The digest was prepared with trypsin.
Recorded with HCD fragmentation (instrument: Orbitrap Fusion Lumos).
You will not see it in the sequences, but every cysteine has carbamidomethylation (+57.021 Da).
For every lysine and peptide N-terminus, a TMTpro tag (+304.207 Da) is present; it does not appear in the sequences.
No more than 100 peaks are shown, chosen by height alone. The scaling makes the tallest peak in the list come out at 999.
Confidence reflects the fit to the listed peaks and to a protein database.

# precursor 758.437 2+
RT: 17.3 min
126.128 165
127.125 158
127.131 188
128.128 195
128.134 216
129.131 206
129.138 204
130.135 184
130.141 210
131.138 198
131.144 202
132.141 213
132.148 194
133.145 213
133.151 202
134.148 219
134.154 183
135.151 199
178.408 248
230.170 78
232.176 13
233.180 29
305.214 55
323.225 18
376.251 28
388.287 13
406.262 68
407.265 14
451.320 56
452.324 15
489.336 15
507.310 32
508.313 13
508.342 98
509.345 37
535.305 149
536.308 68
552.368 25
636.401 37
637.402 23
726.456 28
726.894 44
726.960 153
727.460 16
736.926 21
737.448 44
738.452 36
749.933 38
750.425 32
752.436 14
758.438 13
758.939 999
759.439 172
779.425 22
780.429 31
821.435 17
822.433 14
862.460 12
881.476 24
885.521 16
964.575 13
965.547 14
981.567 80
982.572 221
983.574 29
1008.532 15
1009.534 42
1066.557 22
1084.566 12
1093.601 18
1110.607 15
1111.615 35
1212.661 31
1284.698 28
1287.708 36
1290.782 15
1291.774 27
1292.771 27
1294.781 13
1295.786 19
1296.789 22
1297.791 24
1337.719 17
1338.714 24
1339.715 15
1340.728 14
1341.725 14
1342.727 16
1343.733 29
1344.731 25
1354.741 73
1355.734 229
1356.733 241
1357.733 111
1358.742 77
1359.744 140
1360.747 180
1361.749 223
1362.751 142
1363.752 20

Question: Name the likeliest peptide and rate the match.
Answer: TEPFTQGK 99%

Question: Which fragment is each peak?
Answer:
ion	m/z
reporter ion	126.128
reporter ion	127.125
reporter ion	127.131
reporter ion	128.128
reporter ion	128.134
reporter ion	129.131
reporter ion	129.138
reporter ion	130.135
reporter ion	130.141
reporter ion	131.138
reporter ion	131.144
reporter ion	132.141
reporter ion	132.148
reporter ion	133.145
reporter ion	133.151
reporter ion	134.148
reporter ion	134.154
reporter ion	135.151
whole tag	305.214
b(1)	406.262
b(1) iso1	407.265
y(1)	451.320
y(1) iso1	452.324
a(2)	507.310
a(2) iso1	508.313
y(2)	508.342
y(2) iso1	509.345
b(2)	535.305
b(2) iso1	536.308
y(3)	636.401
y(3) iso1	637.402
y(4)	737.448
y(4) iso1	738.452
prec++	758.438
b(4)	779.425
b(5)-H2O	862.460
y(6)	981.567
b(6)	1008.532
y(7)	1110.607